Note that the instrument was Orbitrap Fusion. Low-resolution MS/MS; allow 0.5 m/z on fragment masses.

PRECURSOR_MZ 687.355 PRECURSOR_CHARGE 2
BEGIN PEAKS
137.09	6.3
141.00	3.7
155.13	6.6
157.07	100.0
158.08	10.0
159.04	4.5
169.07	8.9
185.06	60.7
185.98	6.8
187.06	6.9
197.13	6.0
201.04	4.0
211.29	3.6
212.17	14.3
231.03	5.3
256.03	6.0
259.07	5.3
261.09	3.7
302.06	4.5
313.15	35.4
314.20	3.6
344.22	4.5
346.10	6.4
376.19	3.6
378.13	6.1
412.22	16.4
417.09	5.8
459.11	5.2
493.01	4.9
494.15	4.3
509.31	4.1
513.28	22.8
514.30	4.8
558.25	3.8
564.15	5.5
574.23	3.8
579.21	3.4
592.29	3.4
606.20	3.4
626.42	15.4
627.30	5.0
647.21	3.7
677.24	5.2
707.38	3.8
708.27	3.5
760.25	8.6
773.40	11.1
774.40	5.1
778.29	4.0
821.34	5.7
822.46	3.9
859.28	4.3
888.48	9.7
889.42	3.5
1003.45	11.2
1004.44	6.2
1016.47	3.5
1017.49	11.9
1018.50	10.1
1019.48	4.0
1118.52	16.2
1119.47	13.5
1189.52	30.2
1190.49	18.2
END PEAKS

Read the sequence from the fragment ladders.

Precursor m/z 687.355 at 2+ works out to 1372.695 Da neutral mass.

y ions read from the C-terminal end; the starting point is water plus a proton (19.018):
y? 155.13: +136.11 = an unread stretch
y? 212.17: +57.04 = G
y? 313.15: +100.98 = T
y? 412.22: +99.07 = V
y? 513.28: +101.06 = T
y? 626.42: +113.14 = L/I
y? 773.40: +146.98 = F
y? 888.48: +115.08 = D
y? 1003.45: +114.97 = D
y? 1118.52: +115.07 = D
y? 1189.52: +71.00 = A
From the last y ion up to MH+: 184.18 = tentatively A + L/I, or P + S, order unknown

b series, read from the N-terminus, starting from a proton (1.007):
b2 185.06: +184.05 = tentatively A + L/I, or P + S, order unknown
b3 256.03: +70.97 = A

Putting the steps together: (184.05 Da)ADDDFLTVTG(136.11 Da). This is not a full sequence. Each L may be isoleucine.

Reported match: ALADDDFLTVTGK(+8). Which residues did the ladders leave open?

Gap 184.05 -> AL (184.121)
Gap 136.11 -> K(+8) (136.109)
Its calculated mass is 1372.697 Da, and the precursor gives 1372.695.

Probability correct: 99%
Interpreted peaks: y1-H2O (137.09) | y1 (155.13) | a2 (157.07) | b2 (185.06) | y2 (212.17) | b3 (256.03) | y3 (313.15) | y4 (412.22) | y5 (513.28) | y5 13C (514.30) | y6 (626.42) | y6 13C (627.30) | y7 (773.40) | y7 13C (774.40) | y8 (888.48) | y8 13C (889.42) | y9 (1003.45) | y9 13C (1004.44) | y10 (1118.52) | y10 13C (1119.47) | y11 (1189.52) | y11 13C (1190.49)